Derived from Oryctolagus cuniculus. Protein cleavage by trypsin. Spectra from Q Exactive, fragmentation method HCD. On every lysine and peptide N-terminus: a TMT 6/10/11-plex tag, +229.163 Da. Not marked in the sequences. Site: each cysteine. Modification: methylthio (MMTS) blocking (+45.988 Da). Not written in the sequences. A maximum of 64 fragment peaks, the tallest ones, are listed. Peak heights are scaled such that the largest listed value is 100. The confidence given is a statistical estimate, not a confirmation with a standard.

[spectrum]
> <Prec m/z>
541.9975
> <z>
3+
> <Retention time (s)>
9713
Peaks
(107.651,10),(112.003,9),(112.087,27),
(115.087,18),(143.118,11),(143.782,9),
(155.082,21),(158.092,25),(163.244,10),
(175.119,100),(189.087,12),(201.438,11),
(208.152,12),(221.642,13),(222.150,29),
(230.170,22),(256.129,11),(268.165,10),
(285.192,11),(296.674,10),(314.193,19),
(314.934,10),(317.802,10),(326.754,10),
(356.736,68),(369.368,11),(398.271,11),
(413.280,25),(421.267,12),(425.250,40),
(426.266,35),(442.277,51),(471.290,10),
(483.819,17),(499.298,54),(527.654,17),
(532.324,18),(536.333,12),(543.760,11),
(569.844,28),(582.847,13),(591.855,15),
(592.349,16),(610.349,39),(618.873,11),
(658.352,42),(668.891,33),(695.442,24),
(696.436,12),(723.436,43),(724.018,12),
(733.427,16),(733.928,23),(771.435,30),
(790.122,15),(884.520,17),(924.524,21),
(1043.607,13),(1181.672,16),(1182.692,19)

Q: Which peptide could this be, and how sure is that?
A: GRPSLILDTPGLR
How sure: 99%

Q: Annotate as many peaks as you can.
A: 112.087 immonium R-NH3; 155.082 int. PG; 158.092 y(1)-NH3+; 175.119 y(1)+; 221.642 y(4)++; 222.150 b(2)++; 230.170 cleaved tag; 256.129 int. TPG; 268.165 int. PGL; 314.193 b(4)++; 425.250 y(4)-NH3+; 426.266 b(2)-NH3+; 442.277 y(4)+; 483.819 b(7)++; 532.324 b(8)-H2O++; 582.847 b(9)-H2O++; 591.855 b(9)++; 610.349 b(4)-NH3+; 658.352 y(6)+; 668.891 b(11)++; 723.436 b(5)-NH3+; 771.435 y(7)+; 884.520 y(8)+

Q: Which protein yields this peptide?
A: Nebulette (NEBL, A0A5F9D632), residues 760 to 772.

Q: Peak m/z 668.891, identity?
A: Identity of m/z 668.891: b(11)++ - the first 11 residues (GRPSLILDTPG), charge 2+.